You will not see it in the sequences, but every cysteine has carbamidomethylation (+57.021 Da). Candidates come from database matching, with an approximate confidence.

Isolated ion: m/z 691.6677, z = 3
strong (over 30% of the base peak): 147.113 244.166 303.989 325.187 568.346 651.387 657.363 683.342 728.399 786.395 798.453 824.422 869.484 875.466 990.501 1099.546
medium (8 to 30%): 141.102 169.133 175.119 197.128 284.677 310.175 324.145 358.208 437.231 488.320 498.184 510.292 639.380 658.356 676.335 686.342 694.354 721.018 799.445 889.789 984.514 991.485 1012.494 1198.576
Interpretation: VDGHTLASSNTDFAFSLYK (fairly confident)
Mods: none
Mass error: -1.8 ppm
Stretches of unproven order: V1-A7, S8-T11, S16-L17
Peak identities:
y(1): 147.11
y(2): 310.18
y(4): 510.29
y(5): 657.36
b(7)-H2O: 676.34
b(7): 694.35
y(6): 728.40
y(7): 875.47
y(8): 990.50
Apparently also in the isolation window: IWHHTFYNELRVAPEEHPVLLTEAPLNPK, 5+, precursor 690.97. Ions: y(2) 244.17, y(3) 358.21, b(3) 437.23, y(5) 568.35, y(6) 639.38

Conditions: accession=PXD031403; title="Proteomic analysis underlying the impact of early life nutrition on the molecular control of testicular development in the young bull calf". Sample: Bos taurus. Recorded for this sample: material: testes parenchyma. Protease used: trypsin. Fragmentation: HCD; instrument: Q Exactive.